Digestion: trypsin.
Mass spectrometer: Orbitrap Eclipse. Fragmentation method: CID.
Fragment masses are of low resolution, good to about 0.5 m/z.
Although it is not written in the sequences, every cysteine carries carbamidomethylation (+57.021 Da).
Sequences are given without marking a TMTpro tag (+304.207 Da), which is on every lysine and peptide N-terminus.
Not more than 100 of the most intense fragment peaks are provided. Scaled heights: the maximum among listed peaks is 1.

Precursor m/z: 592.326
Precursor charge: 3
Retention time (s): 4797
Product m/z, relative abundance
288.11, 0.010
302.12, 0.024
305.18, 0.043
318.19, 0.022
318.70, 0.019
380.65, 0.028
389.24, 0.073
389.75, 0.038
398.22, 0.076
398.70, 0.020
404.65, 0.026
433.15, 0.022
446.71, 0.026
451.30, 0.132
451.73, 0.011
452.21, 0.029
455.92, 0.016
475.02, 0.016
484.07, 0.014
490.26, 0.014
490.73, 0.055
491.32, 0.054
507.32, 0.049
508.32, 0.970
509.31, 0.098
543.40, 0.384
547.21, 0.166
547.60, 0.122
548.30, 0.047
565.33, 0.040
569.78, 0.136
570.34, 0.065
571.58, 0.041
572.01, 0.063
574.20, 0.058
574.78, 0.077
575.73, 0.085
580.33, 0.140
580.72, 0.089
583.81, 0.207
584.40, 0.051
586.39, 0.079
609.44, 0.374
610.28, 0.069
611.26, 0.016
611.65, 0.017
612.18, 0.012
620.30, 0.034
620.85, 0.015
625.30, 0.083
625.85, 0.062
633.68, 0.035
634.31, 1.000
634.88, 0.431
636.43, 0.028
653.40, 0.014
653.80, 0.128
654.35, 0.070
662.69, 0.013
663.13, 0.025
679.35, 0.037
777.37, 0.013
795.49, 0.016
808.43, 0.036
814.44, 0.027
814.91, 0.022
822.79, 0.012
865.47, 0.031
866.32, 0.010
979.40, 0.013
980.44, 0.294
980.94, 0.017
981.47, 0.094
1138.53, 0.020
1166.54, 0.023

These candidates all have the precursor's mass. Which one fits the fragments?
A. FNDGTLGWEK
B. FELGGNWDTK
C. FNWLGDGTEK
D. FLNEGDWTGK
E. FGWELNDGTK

D; FLNEGDWTGK.

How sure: near certain, 99%
Ions assigned: 451.30 [y1], 508.32 [y2], 609.44 [y3], 398.22 [y4^2], 565.33 [b2], 679.35 [b3], 808.43 [b4], 865.47 [b5], 980.44 [b6], 490.73 [b6^2], 1166.54 [b7], 583.81 [b7^2], 634.31 [b8^2], 547.21 [b2-H2O], 625.30 [b8-H2O^2], 509.31 [y2 M+1], 610.28 [y3 M+1], 866.32 [b5 M+1]